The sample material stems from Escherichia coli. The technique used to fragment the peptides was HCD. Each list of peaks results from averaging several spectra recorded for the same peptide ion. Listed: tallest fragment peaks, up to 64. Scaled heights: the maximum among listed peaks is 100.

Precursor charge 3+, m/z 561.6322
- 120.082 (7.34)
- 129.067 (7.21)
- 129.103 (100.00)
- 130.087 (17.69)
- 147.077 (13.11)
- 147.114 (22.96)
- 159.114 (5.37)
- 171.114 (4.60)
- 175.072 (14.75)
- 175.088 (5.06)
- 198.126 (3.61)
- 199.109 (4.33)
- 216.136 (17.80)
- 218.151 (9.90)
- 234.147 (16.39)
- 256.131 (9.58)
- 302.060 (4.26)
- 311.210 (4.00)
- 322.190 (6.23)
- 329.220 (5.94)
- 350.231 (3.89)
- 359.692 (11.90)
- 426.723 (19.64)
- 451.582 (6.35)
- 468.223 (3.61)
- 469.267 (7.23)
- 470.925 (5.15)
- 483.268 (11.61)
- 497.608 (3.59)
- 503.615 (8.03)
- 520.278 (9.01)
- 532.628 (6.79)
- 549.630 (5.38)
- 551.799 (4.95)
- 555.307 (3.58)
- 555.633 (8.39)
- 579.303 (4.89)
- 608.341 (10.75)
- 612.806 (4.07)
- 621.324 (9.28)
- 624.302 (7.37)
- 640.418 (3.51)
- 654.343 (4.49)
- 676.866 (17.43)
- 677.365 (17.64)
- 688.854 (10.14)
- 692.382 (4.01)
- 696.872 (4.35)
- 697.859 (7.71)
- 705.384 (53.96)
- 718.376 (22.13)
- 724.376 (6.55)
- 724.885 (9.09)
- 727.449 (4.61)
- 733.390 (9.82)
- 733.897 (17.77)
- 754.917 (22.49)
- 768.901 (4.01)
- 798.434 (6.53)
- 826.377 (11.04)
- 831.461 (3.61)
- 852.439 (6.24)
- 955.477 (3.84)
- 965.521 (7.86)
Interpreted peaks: {"y1 +K": 147.114, "y2 +A": 218.151, "y6": 520.278, "y7 +T": 621.324, "y8 +P": 718.376, "y8²⁺": 359.692, "y9 +L": 831.461, "y11²⁺ +RD": 551.799, "y12²⁺ +I": 608.341, "y13²⁺ +H": 676.866, "y14²⁺ +G": 705.384, "y15²⁺ +V": 754.917, "y15³⁺": 503.615, "y16²⁺ +S": 798.434, "y16³⁺": 532.628, "b2 +SS": 175.072, "b5 +VGH": 468.223, "b8 +IRD": 852.439, "b8²⁺": 426.723, "b9 +L": 965.521, "b9²⁺": 483.268, "b13²⁺": 654.343, "b14²⁺ +S": 697.859, "b16²⁺ +AA": 768.901, "y1-H2O": 129.103, "y1-NH3": 130.087, "y14-NH3²⁺": 696.872, "b3-H2O": 256.131, "b14-H2O²⁺": 688.854, "b15-H2O²⁺": 724.376, "a2": 147.077, "p-H2O³⁺": 555.633, "internal PT-CO": 171.114, "internal PT": 199.109, "y13²⁺ iso1": 677.365, "b15-H2O²⁺ iso1": 724.885}
Likeliest peptide: SSVGHIRDLPTSGSAAK, confident
PTMs: none | Formula: C70H119N23O25 | Calculated mass: 1681.8747 Da | Bonds covered: 14 of 16 | Protein's organism: Escherichia coli | Order not shown by the fragments: R7-D8, S12-G13